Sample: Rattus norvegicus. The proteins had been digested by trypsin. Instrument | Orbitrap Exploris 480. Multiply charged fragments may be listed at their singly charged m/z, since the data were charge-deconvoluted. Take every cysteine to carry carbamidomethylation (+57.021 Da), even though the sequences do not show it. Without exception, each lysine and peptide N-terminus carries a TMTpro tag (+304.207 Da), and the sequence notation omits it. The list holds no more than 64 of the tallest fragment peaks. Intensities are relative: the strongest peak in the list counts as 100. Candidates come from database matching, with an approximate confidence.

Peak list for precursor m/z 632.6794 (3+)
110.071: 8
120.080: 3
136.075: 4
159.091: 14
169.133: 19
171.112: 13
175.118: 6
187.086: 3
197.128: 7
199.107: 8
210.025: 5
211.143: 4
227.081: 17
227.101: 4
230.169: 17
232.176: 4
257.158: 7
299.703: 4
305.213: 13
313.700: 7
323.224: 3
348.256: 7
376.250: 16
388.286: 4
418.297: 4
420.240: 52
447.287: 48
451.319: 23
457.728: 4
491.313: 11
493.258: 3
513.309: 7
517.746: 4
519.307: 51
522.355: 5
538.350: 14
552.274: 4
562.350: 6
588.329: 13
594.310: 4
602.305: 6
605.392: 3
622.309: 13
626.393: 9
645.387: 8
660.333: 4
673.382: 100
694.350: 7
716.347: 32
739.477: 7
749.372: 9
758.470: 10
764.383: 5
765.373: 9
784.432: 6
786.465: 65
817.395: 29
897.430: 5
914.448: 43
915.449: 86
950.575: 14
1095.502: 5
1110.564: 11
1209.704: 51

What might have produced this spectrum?
AAPELPVPTGGPMAGAR (0.99)

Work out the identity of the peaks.
y1	175.118
whole tag	305.213
a1	348.256
b1	376.250
b2	447.287
y10²⁺	457.728
y6	602.305
a4	645.387
b4	673.382
y8	716.347
a5	758.470
b5	786.465
y9	817.395
y10	914.448
y12	1110.564

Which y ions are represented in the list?
y1, y6, y8, y9, y10 and y12.